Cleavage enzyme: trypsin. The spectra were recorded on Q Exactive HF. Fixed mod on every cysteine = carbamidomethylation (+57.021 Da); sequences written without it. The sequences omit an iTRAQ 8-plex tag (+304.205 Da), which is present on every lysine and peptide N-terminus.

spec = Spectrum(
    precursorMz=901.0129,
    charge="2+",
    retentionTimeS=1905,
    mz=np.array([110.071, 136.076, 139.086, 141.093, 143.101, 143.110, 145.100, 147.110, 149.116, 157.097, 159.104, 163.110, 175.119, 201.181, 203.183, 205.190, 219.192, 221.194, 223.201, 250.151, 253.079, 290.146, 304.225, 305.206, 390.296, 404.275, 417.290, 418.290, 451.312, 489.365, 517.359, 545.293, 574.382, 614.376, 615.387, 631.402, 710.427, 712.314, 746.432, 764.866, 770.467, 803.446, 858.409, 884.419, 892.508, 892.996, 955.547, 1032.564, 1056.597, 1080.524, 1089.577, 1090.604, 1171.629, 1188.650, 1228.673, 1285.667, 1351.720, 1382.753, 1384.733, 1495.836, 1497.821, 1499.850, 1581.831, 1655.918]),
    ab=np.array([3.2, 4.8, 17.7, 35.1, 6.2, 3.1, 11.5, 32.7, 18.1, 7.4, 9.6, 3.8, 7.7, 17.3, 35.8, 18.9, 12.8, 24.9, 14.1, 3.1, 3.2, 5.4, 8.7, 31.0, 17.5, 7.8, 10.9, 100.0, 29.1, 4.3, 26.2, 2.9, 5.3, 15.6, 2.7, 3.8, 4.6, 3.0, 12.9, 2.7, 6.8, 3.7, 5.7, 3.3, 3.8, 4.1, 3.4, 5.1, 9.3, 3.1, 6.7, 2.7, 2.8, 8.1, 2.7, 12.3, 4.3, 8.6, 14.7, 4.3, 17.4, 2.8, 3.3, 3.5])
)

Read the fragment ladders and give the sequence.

For precursor m/z 901.0129 and charge 2+: neutral mass 1800.011 Da.

y series, C-terminal end first, starting from the mass of water plus a proton (19.018):
y1 451.312: +432.294 = K(+304.21)
y2 614.376: +163.064 = Y
y 770.467: +156.091 = a gap consistent with R, or G + V
y 955.547: +185.080 = a gap consistent with A + N, or G + Q
y 1056.597: +101.050 = T
Remainder from the last y ion to MH+: 744.42 = a gap (residues unknown)

Stepping through the b ions from the N-terminus, beginning from a proton (1.007):
b1 418.290: +417.283 = L/I with the terminal +304.21
b2 517.359: +99.069 = V
b3 574.382: +57.023 = G
b4 631.402: +57.020 = G

The complement of y 1056.597 lies 114.03 from b 631.402: N

Result: LVGGNT{185.080}{156.091}YK, incomplete where a mass is shown. L stands for leucine or isoleucine, which have the same mass.

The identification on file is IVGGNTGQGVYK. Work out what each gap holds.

Gap 185.080 -> GQ (185.080)
Gap 156.091 -> GV (156.090)
Total: 1800.036 Da calculated, 1800.011 Da from the precursor.

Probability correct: 0.90
Fragment ions: 451.312 y1, 614.376 y2, 770.467 y4, 955.547 y6, 1056.597 y7, 418.290 b1, 517.359 b2, 574.382 b3, 631.402 b4, 390.296 a1, 489.365 a2, 892.508 precursor-NH3++, 136.076 imm Y